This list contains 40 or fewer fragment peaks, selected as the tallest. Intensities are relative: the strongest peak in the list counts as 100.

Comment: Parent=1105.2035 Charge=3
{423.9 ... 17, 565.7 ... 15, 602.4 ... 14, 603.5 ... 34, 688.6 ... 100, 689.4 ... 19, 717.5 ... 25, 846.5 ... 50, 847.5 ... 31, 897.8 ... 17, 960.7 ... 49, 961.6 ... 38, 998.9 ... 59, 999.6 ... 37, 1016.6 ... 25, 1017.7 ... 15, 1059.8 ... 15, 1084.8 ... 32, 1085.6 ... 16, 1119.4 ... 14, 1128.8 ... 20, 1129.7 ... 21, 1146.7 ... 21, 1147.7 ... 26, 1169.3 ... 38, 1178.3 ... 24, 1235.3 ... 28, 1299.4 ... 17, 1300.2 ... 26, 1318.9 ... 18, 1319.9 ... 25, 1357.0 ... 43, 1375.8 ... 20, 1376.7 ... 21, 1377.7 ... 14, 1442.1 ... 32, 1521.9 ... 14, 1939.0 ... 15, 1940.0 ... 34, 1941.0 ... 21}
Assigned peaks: y4 (603.5) | y5 +N (717.5) | y7 +NE (960.7) | y8 +V (1059.8) | y9 +S (1146.7) | y11 +TA (1318.9) | y17 (1939.0) | y24 2+ (1357.0) | b3 +[TMT6plex]-RTD (602.4) | b7 (1016.6) | b8 +L (1129.7) | b8 2+ (565.7) | b10 +MD (1375.8) | b10 2+ (688.6) | b14 2+ (897.8) | b16 2+ +SD (998.9) | b18 2+ +TA (1084.8) | b22 2+ (1299.4) | b7-NH3 (999.6) | b5 2+ or y6 2+ (423.9) | b5 or y6 (846.5) | b19-H2O 2+ or b19-NH3 2+ (1119.4) | b7 isotope (1017.7)
Ranked matches:
#1 [TMT6plex]-RTDEDAVLMDGMTESDTASVNENGLGK[TMT6plex]	0.90
Monoisotopic mass: 3312.5855 Da
Mass error: +0.9 ppm
Explained intensity: 61%
Backbone bonds with an ion: 11 of 26
Protein match: Isoform 2 of RNA-binding protein FXR1 (FXR1, P51114-2)
Residues: 510-536
Taxon: Homo sapiens
Order taken from the database: R1-D3, E4-V7, M9-D10, G11-E14, S15-D16, T17-A18, N21-E22, G24-K27

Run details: The specimen is from Homo sapiens. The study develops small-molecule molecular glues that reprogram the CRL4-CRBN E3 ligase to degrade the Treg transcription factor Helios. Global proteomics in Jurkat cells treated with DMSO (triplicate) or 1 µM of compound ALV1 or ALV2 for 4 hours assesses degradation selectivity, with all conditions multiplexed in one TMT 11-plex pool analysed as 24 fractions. The digest was prepared with trypsin. These are CID spectra acquired on Orbitrap Fusion Lumos. Fragments were measured at unit resolution, so match them within 0.5 m/z.